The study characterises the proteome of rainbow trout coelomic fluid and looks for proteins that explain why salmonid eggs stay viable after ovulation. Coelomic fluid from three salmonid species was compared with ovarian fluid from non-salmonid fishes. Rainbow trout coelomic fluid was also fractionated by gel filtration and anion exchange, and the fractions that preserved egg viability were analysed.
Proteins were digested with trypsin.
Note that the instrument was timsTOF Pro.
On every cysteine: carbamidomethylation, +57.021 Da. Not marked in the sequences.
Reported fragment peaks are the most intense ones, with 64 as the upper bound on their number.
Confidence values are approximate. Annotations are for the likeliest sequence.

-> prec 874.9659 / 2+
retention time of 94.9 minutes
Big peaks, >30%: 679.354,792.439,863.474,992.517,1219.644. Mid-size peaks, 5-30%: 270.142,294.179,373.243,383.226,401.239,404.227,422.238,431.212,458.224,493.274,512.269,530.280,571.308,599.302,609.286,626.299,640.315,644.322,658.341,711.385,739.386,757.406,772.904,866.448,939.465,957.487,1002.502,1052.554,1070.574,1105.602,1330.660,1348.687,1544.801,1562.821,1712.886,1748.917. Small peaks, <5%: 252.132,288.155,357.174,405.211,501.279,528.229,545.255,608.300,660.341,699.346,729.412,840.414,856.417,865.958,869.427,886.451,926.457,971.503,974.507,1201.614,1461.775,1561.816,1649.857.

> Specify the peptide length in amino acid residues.
It has 15 residues.

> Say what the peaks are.
294.179	y2 +FK
422.238	y3 +Q
493.274	y4 +A
679.354	y5 +W
792.439	y6 +I
863.474	y7 +A
992.517	y8 +E
1105.602	y9 +I
1219.644	y10 +N
1348.687	y11 +E
1461.775	y12 +L
1562.821	y13 +T
1649.857	y14 +S
288.155	b3 +VST
401.239	b4 +L
530.280	b5 +E
644.322	b6 +N
757.406	b7 +I
886.451	b8 +E
957.487	b9 +A
1070.574	b10 +I
404.227	y3-18
405.211	y3-17
974.507	y8-18
1544.801	y13-18
772.904	y13-18^2+
270.142	b3-18
383.226	b4-18
512.269	b5-18
869.427	b8-17
1052.554	b10-18
373.243	a4
729.412	a7
865.958	prec-18^2+
866.448	prec-17^2+
1748.917	prec
357.174	internal LEN
431.212	internal STLE
458.224	internal TLEN

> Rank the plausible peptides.
VSTLENIEAIWAQFK
Estimated confidence: 99%
Close rivals: n/a

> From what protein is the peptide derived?
Vitellogenin (LOC113039914, A0A6P6J2U4, Carassius auratus), residues 342 to 356; number of other genes with the same peptide: 26.